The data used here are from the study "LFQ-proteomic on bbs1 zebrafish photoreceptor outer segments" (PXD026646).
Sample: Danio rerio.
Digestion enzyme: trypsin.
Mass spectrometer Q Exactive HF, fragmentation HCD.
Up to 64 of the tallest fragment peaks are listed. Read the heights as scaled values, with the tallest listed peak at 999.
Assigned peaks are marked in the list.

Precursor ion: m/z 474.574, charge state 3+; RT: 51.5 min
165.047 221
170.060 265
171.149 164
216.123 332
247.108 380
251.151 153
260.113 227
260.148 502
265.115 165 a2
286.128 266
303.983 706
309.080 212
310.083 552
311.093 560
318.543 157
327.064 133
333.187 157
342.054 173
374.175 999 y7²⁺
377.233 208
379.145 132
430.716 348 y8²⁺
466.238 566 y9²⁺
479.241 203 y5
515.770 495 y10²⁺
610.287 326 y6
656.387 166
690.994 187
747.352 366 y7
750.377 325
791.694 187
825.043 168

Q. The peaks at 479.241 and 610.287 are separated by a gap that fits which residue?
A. With a residue mass of 131.040, methionine (M) matches the gap of 131.046.

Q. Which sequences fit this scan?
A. EYVVALHMTSSGK 99%

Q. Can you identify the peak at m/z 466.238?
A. The ion observed at m/z 466.238 is y9²⁺. It represents the last 9 residues (ALHMTSSGK), charge 2+.

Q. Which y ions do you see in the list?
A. y5, y6, y7, y8, y9 and y10.